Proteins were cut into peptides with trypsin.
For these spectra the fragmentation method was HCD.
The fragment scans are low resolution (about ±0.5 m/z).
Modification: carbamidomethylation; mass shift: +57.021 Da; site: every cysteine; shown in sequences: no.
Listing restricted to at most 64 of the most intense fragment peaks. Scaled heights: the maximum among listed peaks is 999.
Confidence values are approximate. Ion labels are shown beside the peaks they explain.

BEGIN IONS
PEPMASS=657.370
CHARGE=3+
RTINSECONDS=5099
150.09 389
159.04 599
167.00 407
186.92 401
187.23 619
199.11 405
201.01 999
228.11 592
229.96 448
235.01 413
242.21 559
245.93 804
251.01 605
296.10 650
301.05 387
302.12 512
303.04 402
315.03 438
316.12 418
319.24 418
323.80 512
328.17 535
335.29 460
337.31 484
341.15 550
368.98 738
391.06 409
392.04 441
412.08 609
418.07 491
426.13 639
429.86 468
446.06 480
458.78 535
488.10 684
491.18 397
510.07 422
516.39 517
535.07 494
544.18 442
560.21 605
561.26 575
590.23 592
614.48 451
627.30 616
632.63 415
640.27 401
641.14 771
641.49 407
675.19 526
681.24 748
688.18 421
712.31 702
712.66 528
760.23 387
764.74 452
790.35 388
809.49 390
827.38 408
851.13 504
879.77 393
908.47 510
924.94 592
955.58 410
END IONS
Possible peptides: no confident match
Precursor neutral mass: 1969.088 Da